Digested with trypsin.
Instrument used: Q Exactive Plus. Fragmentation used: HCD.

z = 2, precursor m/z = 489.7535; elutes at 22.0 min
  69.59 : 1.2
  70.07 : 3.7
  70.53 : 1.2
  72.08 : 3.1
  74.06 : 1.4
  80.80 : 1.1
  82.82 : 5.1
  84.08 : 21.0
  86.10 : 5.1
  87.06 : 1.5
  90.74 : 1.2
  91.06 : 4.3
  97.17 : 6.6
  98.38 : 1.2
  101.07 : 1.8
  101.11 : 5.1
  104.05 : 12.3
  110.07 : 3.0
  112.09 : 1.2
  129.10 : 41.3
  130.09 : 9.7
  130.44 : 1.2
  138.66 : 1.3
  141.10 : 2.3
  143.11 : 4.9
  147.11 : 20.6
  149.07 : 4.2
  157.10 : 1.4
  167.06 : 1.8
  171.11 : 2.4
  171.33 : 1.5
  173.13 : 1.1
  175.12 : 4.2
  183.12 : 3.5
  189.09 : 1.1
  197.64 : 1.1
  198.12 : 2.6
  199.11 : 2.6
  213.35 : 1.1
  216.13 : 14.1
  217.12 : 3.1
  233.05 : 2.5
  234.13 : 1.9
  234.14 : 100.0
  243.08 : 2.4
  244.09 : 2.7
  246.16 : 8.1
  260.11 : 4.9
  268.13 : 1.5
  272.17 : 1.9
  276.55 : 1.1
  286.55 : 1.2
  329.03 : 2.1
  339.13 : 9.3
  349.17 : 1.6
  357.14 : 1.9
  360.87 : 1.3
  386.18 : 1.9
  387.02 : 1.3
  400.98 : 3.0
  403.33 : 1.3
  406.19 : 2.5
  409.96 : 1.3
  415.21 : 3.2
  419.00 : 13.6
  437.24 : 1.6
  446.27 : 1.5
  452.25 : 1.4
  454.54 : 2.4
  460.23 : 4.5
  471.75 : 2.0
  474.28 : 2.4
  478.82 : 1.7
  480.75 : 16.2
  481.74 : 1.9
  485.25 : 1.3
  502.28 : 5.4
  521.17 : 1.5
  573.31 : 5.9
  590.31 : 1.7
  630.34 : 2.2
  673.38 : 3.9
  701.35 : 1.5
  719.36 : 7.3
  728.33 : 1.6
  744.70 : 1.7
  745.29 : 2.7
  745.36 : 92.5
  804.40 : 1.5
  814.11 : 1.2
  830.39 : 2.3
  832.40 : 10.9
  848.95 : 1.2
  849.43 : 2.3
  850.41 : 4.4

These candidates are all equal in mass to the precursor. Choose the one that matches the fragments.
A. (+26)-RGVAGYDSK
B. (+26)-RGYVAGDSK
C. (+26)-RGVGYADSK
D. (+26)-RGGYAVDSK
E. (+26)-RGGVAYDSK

Which one? B, (+26)-RGYVAGDSK. Matches among the b and y ions: 7 for A, 10 for B, 7 for C, 8 for D and 7 for E.

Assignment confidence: probable
Explained peaks: 147.11 [y1] | 234.14 [y2] | 349.17 [y3] | 406.19 [y4] | 183.12 [b1] | 502.28 [b4] | 573.31 [b5] | 630.34 [b6] | 745.36 [b7] | 832.40 [b8] | 129.10 [y1-H2O] | 130.09 [y1-NH3] | 216.13 [y2-H2O] | 217.12 [y2-NH3] | 386.18 [b3-NH3] | 485.25 [b4-NH3] | 728.33 [b7-NH3] | 474.28 [a4] | 804.40 [a8] | 480.75 [precursor-H2O^2+] | 171.11 [int(VA)] | 244.09 [int(AGD)] | 72.08 [immonium V] | 84.08 [immonium K-NH3] | 101.11 [immonium K] | 112.09 [immonium R-NH3]